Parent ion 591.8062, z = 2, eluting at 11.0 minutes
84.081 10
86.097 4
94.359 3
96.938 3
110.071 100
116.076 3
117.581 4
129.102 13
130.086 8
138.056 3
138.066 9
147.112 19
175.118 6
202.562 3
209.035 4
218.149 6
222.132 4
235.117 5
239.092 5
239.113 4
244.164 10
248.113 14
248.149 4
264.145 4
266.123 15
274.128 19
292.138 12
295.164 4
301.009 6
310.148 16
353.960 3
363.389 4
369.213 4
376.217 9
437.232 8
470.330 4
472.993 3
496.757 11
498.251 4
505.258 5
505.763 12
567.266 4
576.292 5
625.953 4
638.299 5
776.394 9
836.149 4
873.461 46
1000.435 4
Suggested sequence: ATHPSLAESAAK 99%
Elemental formula: C50H83N15O18; Calculated monoisotopic mass: 1181.6041 Da; Error: -5.2 ppm; Taxon: Nitrospira moscoviensis; Neutral mass: 1181.598 Da; Stretches of unproven order: A1-T2, P4-L6, S9-A10
Annotation: {"84.08": "immonium K-NH3", "86.10": "immonium L/I", "110.07": "immonium H", "129.10": "y1-H2O", "130.09": "y1-NH3", "147.11": "y1", "218.15": "y2", "235.12": "HP internal", "239.11": "TH internal", "292.14": "b3-H2O", "310.15": "b3", "369.21": "PSLA internal", "376.22": "y4", "437.23": "y9²⁺", "496.76": "y10-H2O²⁺", "498.25": "PSLAE internal", "505.26": "y5", "505.76": "y10²⁺", "576.29": "y6", "873.46": "y9"}

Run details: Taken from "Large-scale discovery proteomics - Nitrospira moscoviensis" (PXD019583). The sample originates from Nitrospira moscoviensis. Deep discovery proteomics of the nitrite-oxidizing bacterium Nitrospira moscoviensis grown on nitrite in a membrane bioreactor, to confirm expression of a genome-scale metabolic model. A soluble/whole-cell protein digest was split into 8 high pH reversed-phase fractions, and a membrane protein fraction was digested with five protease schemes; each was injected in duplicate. enzyme=trypsin. The instrument in this experiment was Q Exactive.